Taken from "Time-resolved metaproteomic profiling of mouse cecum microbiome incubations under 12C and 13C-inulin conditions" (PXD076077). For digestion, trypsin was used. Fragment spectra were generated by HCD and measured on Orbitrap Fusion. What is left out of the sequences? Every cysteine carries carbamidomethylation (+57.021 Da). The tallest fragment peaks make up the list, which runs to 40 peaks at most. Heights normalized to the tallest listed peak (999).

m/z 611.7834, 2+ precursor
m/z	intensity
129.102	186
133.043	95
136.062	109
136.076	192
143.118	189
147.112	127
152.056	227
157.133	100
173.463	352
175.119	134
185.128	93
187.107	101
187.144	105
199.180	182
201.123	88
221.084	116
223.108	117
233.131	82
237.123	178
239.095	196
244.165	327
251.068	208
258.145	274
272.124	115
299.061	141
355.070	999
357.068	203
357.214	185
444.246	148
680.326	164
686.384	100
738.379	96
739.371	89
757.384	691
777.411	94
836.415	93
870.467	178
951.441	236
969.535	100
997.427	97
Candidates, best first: {"N[Deamidated]GVDGVYSADPK": "80%"}
Fragment assignments:
y1-H2O+ 129.102
Imm-Y 136.076
y1+ 147.112
y2+ 244.165
b3+ 272.124
y6+ 680.326
y8+ 836.415
y9+ 951.441